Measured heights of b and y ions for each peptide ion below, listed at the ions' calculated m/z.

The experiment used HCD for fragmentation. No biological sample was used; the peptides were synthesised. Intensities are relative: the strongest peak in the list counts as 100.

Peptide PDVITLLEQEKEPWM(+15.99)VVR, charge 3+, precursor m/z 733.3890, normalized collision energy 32
175.119 14 y1
213.087 100 b2
274.187 2 y2
312.155 77 b3
373.256 3 y3
402.215 11 y6(2+)
425.239 15 b4
520.291 3 y4
526.287 7 b5
639.371 7 b6
659.335 3 y10(2+)
723.856 11 y11(2+)
752.455 2 b7
780.398 21 y12(2+)
803.423 51 y6
836.940 21 y13(2+)
887.464 63 y14(2+)
932.466 23 y7
944.006 39 y15(2+)
993.540 20 y16(2+)
1051.054 24 y17(2+)
1060.561 14 y8
1189.603 12 y9
1317.662 10 y10
1559.789 3 y12

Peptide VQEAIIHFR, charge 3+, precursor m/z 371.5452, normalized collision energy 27
175.119 17 y1
228.134 14 b2
230.127 21 y3(2+)
286.669 23 y4(2+)
322.187 36 y2
343.211 15 y5(2+)
357.177 2 b3
378.729 16 y6(2+)
396.224 2 b7(2+)
428.214 3 b4
443.251 8 y7(2+)
459.246 100 y3
507.280 2 y8(2+)
572.330 84 y4
685.414 22 y5
756.452 24 y6
885.494 4 y7

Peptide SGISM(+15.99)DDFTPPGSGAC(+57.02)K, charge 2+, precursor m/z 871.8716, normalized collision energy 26
147.113 1 y1
258.145 2 b3
307.143 5 y2
345.177 2 b4
378.181 1 y3
435.202 5 y4
492.212 2 b5
522.234 3 y5
579.255 3 y6
607.239 3 b6
676.308 10 y7
699.787 1 y13(2+)
722.266 5 b7
743.303 8 y14(2+)
773.361 100 y8
799.845 2 y15(2+)
869.335 4 b8
874.409 17 y9
970.382 17 b9
1021.477 6 y10
1067.435 1 b10
1136.504 5 y11
1251.531 7 y12
1398.566 2 y13
1485.599 2 y14

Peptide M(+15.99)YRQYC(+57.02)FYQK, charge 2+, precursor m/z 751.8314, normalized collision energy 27
147.113 61 y1
275.171 65 y2
438.235 48 y3
459.683 26 b6(2+)
467.207 9 b3
533.218 30 b7(2+)
585.303 22 y4
614.749 22 b8(2+)
745.334 22 y5
758.329 26 b5
908.397 9 y6
918.360 48 b6
1036.456 9 y7
1065.428 91 b7
1228.491 100 b8
1356.550 57 b9

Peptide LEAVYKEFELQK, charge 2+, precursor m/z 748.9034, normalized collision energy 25
147.113 19 y1
243.134 33 b2
275.171 14 y2
314.171 49 b3
388.255 18 y3
413.239 24 b4
517.298 7 y4
542.787 6 y8(2+)
555.279 2 b9(2+)
576.303 9 b5
592.322 16 y9(2+)
611.821 3 b10(2+)
627.840 100 y10(2+)
664.366 13 y5
675.851 3 b11(2+)
692.361 22 y11(2+)
704.398 4 b6
793.409 26 y6
833.440 9 b7
921.504 26 y7
980.509 7 b8
1084.567 52 y8
1109.551 16 b9
1183.636 10 y9
1222.635 12 b10
1254.673 14 y10
1350.694 10 b11

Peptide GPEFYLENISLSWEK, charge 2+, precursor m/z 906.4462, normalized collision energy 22
147.113 20 y1
155.081 20 b2
276.155 20 y2
284.124 50 b3
431.193 40 b4
462.235 30 y3
549.267 70 y4
594.256 50 b5
662.351 30 y5
707.340 60 b6
749.383 90 y6
836.383 40 b7
862.467 30 y7
976.510 60 y8
1063.510 30 b9
1105.552 90 y9
1150.542 10 b10
1218.636 100 y10
1263.626 20 b11
1350.658 10 b12
1381.700 70 y11
1528.768 30 y12

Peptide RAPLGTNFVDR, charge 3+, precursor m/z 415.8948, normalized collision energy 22
163.103 15 b3(2+)
175.119 18 y1
195.111 1 y3(2+)
219.645 4 b4(2+)
228.146 27 b2
248.156 6 b5(2+)
268.645 14 y4(2+)
290.146 60 y2
298.679 7 b6(2+)
325.198 12 b3
325.666 6 y5(2+)
355.701 2 b7(2+)
376.190 4 y6(2+)
389.214 100 y3
429.235 11 b8(2+)
438.282 50 b4
461.243 3 y8(2+)
495.304 68 b5
536.283 77 y4
596.352 35 b6
650.326 50 y5
710.394 38 b7
751.373 3 y6
808.395 4 y7
857.463 5 b8

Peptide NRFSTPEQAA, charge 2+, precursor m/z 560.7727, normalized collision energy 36
161.092 23 y2
289.151 3 y3
352.180 8 b6(2+)
416.701 4 b7(2+)
418.220 4 b3
505.252 12 b4
515.246 5 y5
516.249 6 b9(2+)
606.299 100 b5
832.395 84 b7
960.453 22 b8

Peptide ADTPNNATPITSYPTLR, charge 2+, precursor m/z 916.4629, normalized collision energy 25
175.119 4 y1
288.119 2 b3
389.251 2 y3
486.303 23 y4
613.258 3 b6
649.367 6 y5
684.295 11 b7
736.399 9 y6
772.907 47 y14(2+)
785.342 15 b8
823.431 9 y15(2+)
837.446 13 y7
950.531 2 y8
995.479 2 b10
1047.583 100 y9
1148.631 39 y10
1183.559 1 b12
1219.668 14 y11
1333.711 5 y12
1447.754 3 y13
1544.807 2 y14

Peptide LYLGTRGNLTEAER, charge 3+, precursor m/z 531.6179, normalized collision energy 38
175.119 45 y1
277.155 15 b2
304.162 5 y2
375.199 13 y3
504.241 6 y4
523.273 2 y9(2+)
573.797 3 y10(2+)
602.307 47 y11(2+)
605.289 10 y5
658.849 100 y12(2+)
718.373 7 y6
740.381 35 y13(2+)
832.416 3 y7
875.473 2 b8
889.437 11 y8

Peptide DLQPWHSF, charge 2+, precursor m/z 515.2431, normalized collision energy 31
166.086 5 y1
229.118 51 b2
253.118 7 y2
337.158 5 y5(2+)
357.177 15 b3
390.177 64 y3
401.188 1 y6(2+)
576.257 14 y4
673.309 100 y5
801.368 3 y6

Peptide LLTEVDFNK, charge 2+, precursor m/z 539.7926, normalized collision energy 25
147.113 2 y1
227.175 34 b2
261.156 3 y2
328.223 5 b3
408.224 5 y3
426.709 11 y7(2+)
457.266 2 b4
483.251 3 y8(2+)
523.251 8 y4
622.320 15 y5
751.362 14 y6
852.410 100 y7
965.494 9 y8

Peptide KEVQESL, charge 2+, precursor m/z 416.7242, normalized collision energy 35
132.102 100 y1
219.134 22 y2
258.145 6 b2
357.213 16 b3
485.272 6 b4
614.314 10 b5
701.346 7 b6